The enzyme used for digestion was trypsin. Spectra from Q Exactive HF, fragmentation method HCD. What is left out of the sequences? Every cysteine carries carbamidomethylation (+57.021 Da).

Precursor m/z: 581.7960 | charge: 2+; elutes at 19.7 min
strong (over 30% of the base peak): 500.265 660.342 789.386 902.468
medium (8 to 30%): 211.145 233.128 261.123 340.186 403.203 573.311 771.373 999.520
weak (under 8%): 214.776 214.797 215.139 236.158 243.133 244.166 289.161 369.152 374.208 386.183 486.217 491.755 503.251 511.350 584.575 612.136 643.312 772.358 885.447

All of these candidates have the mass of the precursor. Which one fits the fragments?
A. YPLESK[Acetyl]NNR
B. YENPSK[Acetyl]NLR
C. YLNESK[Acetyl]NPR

A, sequence YPLESK[Acetyl]NNR.

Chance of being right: 0.99
Ions assigned:
211.145: internal PL
215.139: internal LE-CO
233.128: a2
243.133: internal LE
261.123: b2
289.161: y2
340.186: internal PLE
374.208: b3
403.203: y3
491.755: y8-NH3(2+)
500.265: y8(2+)
503.251: b4
573.311: y4
643.312: y5-NH3
660.342: y5
771.373: y6-H2O
772.358: y6-NH3
789.386: y6
885.447: y7-NH3
902.468: y7
999.520: y8